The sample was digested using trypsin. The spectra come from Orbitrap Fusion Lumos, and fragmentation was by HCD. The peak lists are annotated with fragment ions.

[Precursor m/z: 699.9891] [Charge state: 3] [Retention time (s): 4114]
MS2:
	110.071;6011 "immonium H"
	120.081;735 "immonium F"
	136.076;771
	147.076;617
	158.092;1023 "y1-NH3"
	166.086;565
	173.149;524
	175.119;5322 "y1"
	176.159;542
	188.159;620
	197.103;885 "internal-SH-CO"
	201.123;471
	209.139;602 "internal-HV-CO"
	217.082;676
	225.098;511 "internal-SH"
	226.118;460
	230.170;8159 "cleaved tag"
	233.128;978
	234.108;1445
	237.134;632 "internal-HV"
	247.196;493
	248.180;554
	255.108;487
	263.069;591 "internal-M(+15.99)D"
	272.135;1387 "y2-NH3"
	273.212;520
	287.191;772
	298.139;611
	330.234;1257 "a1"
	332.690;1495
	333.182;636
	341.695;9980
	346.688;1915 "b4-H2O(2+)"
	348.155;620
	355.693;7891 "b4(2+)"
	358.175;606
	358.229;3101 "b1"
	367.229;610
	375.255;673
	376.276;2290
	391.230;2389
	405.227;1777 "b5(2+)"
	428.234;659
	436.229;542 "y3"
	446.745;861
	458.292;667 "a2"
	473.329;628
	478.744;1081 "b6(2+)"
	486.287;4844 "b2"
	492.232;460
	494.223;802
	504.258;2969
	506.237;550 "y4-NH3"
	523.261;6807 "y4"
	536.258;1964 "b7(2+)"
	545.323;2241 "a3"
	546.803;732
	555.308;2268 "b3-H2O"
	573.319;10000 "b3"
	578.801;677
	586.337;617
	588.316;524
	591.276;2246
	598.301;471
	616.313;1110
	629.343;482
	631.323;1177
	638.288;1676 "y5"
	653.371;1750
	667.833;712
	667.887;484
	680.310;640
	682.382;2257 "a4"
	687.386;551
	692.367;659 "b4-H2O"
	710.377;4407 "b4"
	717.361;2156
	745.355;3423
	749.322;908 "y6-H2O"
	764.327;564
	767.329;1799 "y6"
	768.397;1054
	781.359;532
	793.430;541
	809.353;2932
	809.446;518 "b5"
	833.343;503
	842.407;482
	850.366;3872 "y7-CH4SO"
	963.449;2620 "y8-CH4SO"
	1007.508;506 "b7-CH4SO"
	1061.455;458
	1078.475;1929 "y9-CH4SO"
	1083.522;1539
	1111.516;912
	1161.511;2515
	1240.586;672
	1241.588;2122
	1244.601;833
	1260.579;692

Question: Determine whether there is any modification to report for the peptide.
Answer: Yes. Modification list: a TMT 6/10/11-plex tag on the N-terminus, oxidation on M6 and oxidation on M9.

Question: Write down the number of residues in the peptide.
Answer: It has 15 residues.

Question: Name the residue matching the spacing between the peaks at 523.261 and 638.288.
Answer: For a gap of 115.027, the match is aspartate (D), with residue mass 115.027.

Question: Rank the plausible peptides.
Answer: (+229.16)-QQSHVM(+15.99)DIM(+15.99)EDSFNR
Probability correct: 0.99

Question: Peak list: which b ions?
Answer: b1, b2, b3, b4, b5, b6 and b7.

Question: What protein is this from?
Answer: Clusterin (CLU, Q29549), residues 168 to 182; the same sequence is also encoded elsewhere (other genes: 13).

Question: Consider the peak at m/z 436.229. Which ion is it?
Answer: Ion y3 is the peak at m/z 436.229: the last 3 residues (FNR), charge 1+.